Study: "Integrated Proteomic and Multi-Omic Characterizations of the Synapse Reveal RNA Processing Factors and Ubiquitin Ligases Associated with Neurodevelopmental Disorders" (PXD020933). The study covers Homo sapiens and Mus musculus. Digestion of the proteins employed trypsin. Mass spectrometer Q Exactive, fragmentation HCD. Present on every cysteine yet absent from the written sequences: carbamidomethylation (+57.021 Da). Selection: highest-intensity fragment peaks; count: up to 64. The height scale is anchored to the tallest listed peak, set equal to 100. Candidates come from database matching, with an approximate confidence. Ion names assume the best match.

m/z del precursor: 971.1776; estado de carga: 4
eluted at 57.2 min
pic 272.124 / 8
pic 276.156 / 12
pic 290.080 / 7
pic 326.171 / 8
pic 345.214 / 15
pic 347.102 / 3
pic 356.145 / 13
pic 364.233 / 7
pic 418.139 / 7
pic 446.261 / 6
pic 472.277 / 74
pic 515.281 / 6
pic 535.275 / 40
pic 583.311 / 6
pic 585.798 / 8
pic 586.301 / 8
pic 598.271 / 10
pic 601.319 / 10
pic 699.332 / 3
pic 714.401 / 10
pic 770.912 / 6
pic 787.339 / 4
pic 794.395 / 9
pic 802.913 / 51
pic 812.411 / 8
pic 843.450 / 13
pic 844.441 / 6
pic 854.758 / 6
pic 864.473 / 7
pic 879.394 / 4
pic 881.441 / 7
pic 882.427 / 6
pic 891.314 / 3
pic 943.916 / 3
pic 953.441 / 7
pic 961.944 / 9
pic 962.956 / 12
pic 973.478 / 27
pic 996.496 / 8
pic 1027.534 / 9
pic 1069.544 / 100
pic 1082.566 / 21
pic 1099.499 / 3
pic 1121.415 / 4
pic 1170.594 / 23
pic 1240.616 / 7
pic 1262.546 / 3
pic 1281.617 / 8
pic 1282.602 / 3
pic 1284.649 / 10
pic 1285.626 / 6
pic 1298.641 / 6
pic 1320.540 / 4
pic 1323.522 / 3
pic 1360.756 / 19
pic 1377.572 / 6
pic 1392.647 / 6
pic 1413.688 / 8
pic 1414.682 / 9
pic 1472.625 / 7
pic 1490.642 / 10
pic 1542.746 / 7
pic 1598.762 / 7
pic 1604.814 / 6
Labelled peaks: 276.156 y2 +EK | 472.277 y4 +PV | 601.319 y5 +E | 714.401 y6 +L | 843.450 y7 +E | 1069.544 y9 +PE | 535.275 y9(2+) | 1170.594 y10 +T | 585.798 y10(2+) | 1298.641 y11 +Q | 515.281 b5 | 812.411 b8 +PAE | 1320.540 b12 | 1377.572 b13 +G | 1490.642 b14 +I | 583.311 y5-H2O | 1281.617 y11-NH3 | 794.395 b8-H2O | 881.441 b9-H3PO4 | 1392.647 b14-H3PO4 | 1472.625 b14-H2O | 787.339 b15-H2O(2+) | 290.080 internal-EC | 326.171 internal-EPV | 347.102 internal-GEC | 356.145 internal-PEE | 418.139 internal-CEQ | 598.271 internal-PEELE | 586.301 y10(2+) iso1
Putative peptide: EVTKGPAES[Phospho]PDEGITTTEGEGECEQTPEELEPVEK
Match confidence: 80%
Alternatives: anything else (prob. 20%)
Neutral mass: 3880.681 Da